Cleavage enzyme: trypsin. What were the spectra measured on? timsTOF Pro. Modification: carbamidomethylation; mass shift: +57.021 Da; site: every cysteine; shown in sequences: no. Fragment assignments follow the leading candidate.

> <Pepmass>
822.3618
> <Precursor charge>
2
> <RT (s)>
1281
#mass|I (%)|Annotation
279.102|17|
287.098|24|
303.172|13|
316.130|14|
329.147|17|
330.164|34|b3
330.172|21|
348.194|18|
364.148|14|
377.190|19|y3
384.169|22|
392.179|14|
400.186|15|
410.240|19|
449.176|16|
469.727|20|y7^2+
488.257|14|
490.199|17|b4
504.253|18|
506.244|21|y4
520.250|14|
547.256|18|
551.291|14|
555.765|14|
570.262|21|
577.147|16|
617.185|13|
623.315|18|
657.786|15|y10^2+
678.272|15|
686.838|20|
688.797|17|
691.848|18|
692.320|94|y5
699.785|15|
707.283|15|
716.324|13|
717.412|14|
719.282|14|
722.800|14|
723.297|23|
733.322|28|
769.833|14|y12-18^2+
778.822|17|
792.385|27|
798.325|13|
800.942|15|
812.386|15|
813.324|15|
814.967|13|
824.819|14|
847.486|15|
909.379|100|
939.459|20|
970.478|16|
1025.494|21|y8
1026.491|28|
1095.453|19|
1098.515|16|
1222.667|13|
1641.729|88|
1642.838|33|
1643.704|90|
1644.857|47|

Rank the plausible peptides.
SLECESFVWEMAR (confidence 99%)

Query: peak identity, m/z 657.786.
m/z 657.786 is y10^2+: the last 10 residues (CESFVWEMAR), charge 2+.

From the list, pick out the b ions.
b3 and b4.

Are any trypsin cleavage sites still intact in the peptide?
None.